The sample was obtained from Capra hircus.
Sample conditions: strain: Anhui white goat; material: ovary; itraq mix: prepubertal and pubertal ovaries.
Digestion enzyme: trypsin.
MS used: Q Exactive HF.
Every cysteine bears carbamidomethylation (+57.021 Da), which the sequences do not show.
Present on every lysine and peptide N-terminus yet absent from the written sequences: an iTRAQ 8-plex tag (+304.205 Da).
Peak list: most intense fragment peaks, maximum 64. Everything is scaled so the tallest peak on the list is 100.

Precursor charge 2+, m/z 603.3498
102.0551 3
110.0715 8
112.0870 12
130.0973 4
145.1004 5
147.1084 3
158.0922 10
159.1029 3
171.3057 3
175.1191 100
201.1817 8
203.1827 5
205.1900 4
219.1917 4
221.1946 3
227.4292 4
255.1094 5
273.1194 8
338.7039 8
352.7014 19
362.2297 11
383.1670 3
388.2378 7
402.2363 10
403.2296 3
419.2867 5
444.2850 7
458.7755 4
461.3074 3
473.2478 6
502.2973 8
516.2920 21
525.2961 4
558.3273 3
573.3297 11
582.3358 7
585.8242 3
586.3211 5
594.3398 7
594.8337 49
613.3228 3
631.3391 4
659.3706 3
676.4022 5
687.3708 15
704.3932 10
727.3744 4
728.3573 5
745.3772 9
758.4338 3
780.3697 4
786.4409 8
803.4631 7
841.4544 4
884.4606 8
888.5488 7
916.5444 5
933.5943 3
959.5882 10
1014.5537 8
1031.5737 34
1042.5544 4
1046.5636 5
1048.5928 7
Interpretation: RNEVLDR, probability 99%
Modified residues: only the fixed ones
Mass error: +1.6 ppm
Share of listed intensity explained: 64%
Bonds covered: 6 of 6
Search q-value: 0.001
Observed mass: 1204.685 Da
Order not shown by the fragments: none
Annotated peaks:
102.0551 3 imm E
110.0715 8 unknown
112.0870 12 imm R-NH3
130.0973 4 unknown
145.1004 5 unknown
147.1084 3 unknown
158.0922 10 y1-NH3+
159.1029 3 unknown
171.3057 3 unknown
175.1191 100 y1+
201.1817 8 unknown
203.1827 5 unknown
205.1900 4 unknown
219.1917 4 unknown
221.1946 3 unknown
227.4292 4 unknown
255.1094 5 unknown
273.1194 8 y2-NH3+
338.7039 8 unknown
352.7014 19 unknown
362.2297 11 unknown
383.1670 3 unknown
388.2378 7 unknown
402.2363 10 b4++
403.2296 3 y3+
419.2867 5 unknown
444.2850 7 unknown
458.7755 4 b5++
461.3074 3 b1+
473.2478 6 unknown
502.2973 8 y4+
516.2920 21 b6++
525.2961 4 unknown
558.3273 3 b2-NH3+
573.3297 11 unknown
582.3358 7 unknown
585.8242 3 unknown
586.3211 5 unknown
594.3398 7 prec-H2O++
594.8337 49 prec-NH3++
613.3228 3 y5-H2O+
631.3391 4 y5+
659.3706 3 unknown
676.4022 5 a3+
687.3708 15 b3-NH3+
704.3932 10 b3+
727.3744 4 y6-H2O+
728.3573 5 y6-NH3+
745.3772 9 y6+
758.4338 3 unknown
780.3697 4 unknown
786.4409 8 b4-NH3+
803.4631 7 b4+
841.4544 4 unknown
884.4606 8 unknown
888.5488 7 a5+
916.5444 5 b5+
933.5943 3 unknown
959.5882 10 unknown
1014.5537 8 b6-NH3+
1031.5737 34 b6+
1042.5544 4 unknown
1046.5636 5 unknown
1048.5928 7 unknown